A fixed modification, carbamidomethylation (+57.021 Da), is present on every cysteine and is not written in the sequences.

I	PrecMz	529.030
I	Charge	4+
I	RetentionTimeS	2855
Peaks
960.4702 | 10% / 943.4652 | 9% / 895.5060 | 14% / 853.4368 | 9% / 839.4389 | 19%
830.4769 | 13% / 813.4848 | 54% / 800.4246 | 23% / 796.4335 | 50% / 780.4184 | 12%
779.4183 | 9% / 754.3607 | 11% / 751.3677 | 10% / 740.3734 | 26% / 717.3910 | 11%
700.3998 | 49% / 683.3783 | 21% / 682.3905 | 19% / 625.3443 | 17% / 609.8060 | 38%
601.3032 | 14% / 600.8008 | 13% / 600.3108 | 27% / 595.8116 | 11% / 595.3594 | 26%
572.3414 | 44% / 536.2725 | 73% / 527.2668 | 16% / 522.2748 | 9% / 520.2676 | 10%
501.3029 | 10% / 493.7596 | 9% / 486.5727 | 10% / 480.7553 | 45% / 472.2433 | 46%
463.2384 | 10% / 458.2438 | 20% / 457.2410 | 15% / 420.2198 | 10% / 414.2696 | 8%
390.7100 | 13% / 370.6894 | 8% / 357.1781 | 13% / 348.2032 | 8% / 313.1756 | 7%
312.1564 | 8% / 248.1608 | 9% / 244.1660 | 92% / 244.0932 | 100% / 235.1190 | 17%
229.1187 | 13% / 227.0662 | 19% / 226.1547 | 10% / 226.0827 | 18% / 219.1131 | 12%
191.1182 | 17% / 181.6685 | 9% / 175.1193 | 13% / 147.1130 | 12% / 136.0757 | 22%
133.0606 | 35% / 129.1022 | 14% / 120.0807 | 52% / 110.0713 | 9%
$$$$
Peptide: RKHTEAGYQFVNSPHITK (very strong)
Modifications: none | Formula: C94H145N29O27 | Calculated monoisotopic mass: 2112.0865 Da | Intensity explained: 35% | Cleavages seen: 9 of 17 | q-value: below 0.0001 | Protein's organism: Mycobacterium tuberculosis
Peak identities: imm(H) (110.0713), imm(F) (120.0807), y(1)-H2O (129.1022), imm(Y) (136.0757), y(1) (147.1130), y(2) (248.1608), internal PHI (348.2032), b(7)(2+) (390.7100), b(8)-H2O(2+) (463.2384), b(8)(2+) (472.2433), b(9)-H2O(2+) (527.2668), b(9)(2+) (536.2725), y(5) (595.3594), b(10)-H2O(2+) (600.8008), b(10)-H2O(2+) 13C (601.3032), b(10)(2+) (609.8060), y(6) (682.3905), b(13)-NH3(2+) (751.3677), b(7) (780.4184), y(7) (796.4335), y(8) (895.5060), b(8) (943.4652)
Likely also present: DQLQASGIPK (2+, m/z 528.79): b(2) (244.0932), y(2) (244.1660), b(3) (357.1781), y(4) (414.2696), y(5) (501.3029), y(6) (572.3414), y(7) (700.3998), y(8) (813.4848)

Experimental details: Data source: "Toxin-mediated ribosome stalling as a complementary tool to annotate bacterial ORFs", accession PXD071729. In terms of species, the sample is from Mycobacterium tuberculosis H37Rv. Enzymatic digestion was performed using trypsin. Data acquired on Orbitrap Eclipse.